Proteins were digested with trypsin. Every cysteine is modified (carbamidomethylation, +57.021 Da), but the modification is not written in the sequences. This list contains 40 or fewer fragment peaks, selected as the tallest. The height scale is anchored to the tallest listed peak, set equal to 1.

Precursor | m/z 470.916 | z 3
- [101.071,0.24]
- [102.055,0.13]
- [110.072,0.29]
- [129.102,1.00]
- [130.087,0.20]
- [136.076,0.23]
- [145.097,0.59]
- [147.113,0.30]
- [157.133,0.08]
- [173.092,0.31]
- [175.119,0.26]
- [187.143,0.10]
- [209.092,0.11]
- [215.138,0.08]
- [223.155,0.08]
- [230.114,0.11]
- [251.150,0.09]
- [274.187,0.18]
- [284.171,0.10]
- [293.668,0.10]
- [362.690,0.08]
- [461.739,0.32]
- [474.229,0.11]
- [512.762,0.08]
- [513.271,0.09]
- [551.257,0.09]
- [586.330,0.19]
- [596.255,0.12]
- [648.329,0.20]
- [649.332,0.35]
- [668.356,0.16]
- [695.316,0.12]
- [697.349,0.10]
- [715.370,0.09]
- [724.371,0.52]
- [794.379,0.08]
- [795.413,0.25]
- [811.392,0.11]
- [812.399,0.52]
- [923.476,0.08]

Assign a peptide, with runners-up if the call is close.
{"TAITTQAPNTQHK": "99%"}

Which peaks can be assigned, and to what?
129.102 (y1-H2O) | 145.097 (a2) | 724.371 (y6) | 173.092 (b2) | 147.113 (y1) | 110.072 (immonium H) | 795.413 (y7) | 101.071 (immonium Q) | 130.087 (y1-NH3) | 284.171 (y2) | 513.271 (y4) | 362.690 (y6++) | 512.762 (y9++) | 923.476 (y8)

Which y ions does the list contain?
y1, y2, y4, y6, y7, y8 and y9.

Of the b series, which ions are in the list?
b2.

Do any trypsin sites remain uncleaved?
No, none.

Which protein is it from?
Alpha-defensin 29 (Defa29, P17533), residues 102 to 114; it is shared, with other genes numbering 1.